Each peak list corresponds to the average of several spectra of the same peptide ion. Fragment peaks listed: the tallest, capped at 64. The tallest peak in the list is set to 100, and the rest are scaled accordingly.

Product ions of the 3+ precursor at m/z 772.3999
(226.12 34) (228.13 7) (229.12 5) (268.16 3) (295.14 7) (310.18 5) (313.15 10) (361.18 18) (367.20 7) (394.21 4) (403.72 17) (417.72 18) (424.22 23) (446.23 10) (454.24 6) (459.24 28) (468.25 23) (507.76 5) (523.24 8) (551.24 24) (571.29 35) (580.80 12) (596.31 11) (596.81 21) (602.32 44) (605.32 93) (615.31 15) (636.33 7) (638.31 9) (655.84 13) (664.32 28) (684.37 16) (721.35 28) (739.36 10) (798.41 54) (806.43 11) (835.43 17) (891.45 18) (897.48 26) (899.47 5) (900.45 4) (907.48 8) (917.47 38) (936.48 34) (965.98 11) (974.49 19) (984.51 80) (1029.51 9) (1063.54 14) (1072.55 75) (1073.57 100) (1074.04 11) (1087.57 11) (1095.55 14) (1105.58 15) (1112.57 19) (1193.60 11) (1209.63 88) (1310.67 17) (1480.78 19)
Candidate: AVPVC[Carbamidomethyl]GHLGLTPQ[Deamidated]SVNIFGGYK
Probability correct: 99%
Modified residues: carbamidomethylation on C5 and deamidation on Q13
Explained intensity: 34%
Cleavages seen: 13 of 21
Protein match: 3-methyl-2-oxobutanoate hydroxymethyltransferase (panB, P31057)
Taxon: Escherichia coli
Residues the ladder does not order: A1-P3, V4-H7, L10-T11, P12-Q13, Y21-K22
Assignments:
268.16 → b3
310.18 → y2
361.18 → b7++
367.20 → y3
417.72 → b8++
424.22 → y4
446.23 → b9++
551.24 → PVC[Carbamidomethyl]GH internal
571.29 → y5
596.81 → y11-H2O++
664.32 → PVC[Carbamidomethyl]GHL internal
684.37 → y6
721.35 → b7
798.41 → y7
891.45 → b9
897.48 → y8
984.51 → y9
1087.57 → b11-H2O
1095.55 → y10-H2O
1105.58 → b11

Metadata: Organism(s): Escherichia coli. Frag. method: HCD.